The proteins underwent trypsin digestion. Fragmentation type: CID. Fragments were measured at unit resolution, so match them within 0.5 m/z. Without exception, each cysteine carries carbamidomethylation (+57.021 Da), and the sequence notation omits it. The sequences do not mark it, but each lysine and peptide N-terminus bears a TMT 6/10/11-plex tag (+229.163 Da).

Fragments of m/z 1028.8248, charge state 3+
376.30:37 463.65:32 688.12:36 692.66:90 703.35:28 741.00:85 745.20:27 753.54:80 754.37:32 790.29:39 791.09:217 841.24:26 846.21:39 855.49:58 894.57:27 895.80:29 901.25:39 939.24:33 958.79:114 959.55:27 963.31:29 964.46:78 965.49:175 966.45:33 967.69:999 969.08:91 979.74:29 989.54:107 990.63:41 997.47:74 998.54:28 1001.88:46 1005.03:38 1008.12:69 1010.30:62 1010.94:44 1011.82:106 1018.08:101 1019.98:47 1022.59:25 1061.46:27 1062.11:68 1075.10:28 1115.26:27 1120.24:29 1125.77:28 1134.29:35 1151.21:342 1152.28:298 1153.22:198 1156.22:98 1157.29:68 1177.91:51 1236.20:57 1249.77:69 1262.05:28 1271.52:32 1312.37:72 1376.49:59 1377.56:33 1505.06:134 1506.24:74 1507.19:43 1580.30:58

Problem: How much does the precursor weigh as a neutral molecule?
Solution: 3083.453 Da, which is the difference m/z − 1.00728 multiplied by 3.

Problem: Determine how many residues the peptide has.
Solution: The peptide is 23 residues long.

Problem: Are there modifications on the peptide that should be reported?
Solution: Yes: oxidation on M5.

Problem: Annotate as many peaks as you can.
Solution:
* 376.30 = y1
* 692.66 = y10++
* 753.54 = b11++
* 855.49 = y5
* 958.79 = y15-H2O++ or y15-NH3++
* 967.69 = y15++
* 1061.46 = y17++
* 1125.77 = y18++
* 1151.21 = b8
* 1152.28 = b8 isotope
* 1249.77 = y20++
* 1376.49 = b10
* 1377.56 = b10 isotope

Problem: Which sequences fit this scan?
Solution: EEVTM(+15.99)QGMPQEPVNIEDGDNYSK - fairly confident, 95%

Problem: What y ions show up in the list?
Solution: y1, y5, y10, y15, y17, y18 and y20.

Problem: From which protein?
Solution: Ankyrin-2 (Ank2, Q8C8R3, Mus musculus), residues 3857 to 3879.

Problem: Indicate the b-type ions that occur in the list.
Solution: b8, b10 and b11.